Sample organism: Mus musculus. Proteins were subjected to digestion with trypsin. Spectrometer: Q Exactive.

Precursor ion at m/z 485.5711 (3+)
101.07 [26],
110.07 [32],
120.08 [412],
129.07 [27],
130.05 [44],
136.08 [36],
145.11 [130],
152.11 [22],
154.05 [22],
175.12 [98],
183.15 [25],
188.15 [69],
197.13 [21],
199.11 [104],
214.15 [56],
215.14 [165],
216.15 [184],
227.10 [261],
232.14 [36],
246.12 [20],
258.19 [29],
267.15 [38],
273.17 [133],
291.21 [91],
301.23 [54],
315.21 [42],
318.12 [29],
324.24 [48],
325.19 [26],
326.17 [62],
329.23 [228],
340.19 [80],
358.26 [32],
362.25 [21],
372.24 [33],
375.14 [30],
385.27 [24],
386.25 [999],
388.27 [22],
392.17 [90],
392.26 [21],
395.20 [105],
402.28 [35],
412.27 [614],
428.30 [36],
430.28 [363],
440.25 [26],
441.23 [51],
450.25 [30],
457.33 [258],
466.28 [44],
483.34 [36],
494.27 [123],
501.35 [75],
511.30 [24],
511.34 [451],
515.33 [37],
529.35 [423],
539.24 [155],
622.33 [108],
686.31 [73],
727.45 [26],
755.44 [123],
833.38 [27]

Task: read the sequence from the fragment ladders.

The neutral mass of the precursor (m/z 485.5711, 3+) is 1453.691 Da.

y series, C-terminal residue first, counted from water plus a proton (19.018):
y1 175.12: +156.10 = R
y3 392.17: +217.05 = possibly C(+57.02) + G (order not shown)
y4 539.24: +147.07 = F
y5 686.31: +147.07 = F
y6 833.38: +147.07 = F
Gap between the last y ion and the whole peptide (MH+): 621.32 = a gap that this step does not resolve

Series: b; read from: N-terminus; start: a proton (1.007):
b1 232.14: +231.13 = S with the terminal +144.10
b2 395.20: +163.06 = Y
b3 494.27: +99.07 = V
b4 622.33: +128.06 = Q

Reading, N- to C-terminus: (+144.10)-SYVQFFF<gap 217.05>R (unresolved stretches are given as masses).

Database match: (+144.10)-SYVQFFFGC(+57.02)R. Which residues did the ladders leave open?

- GC(+57.02): calculated 217.052, observed 217.05
The whole peptide comes to 1453.693 Da, against 1453.691 measured.

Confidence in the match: 99%
Annotation:
101.07: immonium Q
120.08: immonium F
136.08: immonium Y
145.11: tag ion
175.12: y1
232.14: b1
318.12: y2-NH3
375.14: y3-NH3
392.17: y3
395.20: b2
466.28: a3
494.27: b3
539.24: y4
622.33: b4
686.31: y5
833.38: y6